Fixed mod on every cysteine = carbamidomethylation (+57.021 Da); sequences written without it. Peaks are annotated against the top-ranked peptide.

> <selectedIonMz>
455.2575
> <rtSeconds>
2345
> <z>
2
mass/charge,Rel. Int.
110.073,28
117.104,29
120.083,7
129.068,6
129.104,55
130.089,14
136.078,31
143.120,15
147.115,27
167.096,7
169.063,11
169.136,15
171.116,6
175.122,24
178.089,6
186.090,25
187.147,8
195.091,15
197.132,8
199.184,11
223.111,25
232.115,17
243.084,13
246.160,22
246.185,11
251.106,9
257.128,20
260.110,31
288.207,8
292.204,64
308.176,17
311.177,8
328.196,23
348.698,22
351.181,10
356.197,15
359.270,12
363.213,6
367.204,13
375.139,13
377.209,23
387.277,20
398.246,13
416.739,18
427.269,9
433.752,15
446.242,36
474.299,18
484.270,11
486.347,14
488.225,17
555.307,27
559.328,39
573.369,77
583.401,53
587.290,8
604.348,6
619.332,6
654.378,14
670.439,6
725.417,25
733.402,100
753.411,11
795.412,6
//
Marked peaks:
175.12 → y(1)
246.16 → y(2)
446.24 → y(4)
559.33 → y(5)
348.70 → y(6)++
753.41 → y(7)
377.21 → y(7)++
351.18 → b(3)
129.10 → a(1)
308.18 → internal-GHI
110.07 → immonium H
Ranking:
* [Carbamyl]-IGHIAEAR - 80%

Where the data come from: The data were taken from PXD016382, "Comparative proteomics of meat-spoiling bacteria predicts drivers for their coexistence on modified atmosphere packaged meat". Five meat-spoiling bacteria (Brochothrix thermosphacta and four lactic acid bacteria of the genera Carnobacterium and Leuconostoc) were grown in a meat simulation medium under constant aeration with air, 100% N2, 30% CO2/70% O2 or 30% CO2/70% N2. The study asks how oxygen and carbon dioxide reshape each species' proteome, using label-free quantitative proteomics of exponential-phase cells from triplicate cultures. Sample details: material: bacterial cells; medium: meat simulation medium; time: exponential growth phase. The peptides come from proteins digested with trypsin. Spectra were recorded on Q Exactive HF-X using HCD fragmentation.